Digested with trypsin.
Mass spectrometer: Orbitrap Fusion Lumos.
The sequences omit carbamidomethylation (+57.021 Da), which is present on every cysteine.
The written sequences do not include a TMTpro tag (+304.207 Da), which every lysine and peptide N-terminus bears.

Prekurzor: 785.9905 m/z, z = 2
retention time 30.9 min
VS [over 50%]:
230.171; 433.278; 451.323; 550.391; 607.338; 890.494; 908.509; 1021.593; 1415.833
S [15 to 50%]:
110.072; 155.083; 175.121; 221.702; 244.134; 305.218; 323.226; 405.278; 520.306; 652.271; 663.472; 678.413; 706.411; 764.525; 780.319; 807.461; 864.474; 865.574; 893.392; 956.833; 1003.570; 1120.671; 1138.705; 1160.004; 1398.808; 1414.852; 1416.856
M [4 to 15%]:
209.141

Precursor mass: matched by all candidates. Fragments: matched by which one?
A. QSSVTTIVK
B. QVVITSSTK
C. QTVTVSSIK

A
The b and y ion matches total 14 for A, 4 for B and 4 for C.

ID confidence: secure
Assignments:
* 451.323 = y1
* 550.391 = y2
* 663.472 = y3
* 764.525 = y4
* 865.574 = y5
* 1138.705 = y8
* 433.278 = b1
* 520.306 = b2
* 607.338 = b3
* 706.411 = b4
* 807.461 = b5
* 908.509 = b6
* 1021.593 = b7
* 1120.671 = b8
* 890.494 = b6-18
* 1003.570 = b7-18
* 405.278 = a1
* 678.413 = a4
* 305.218 = tag ion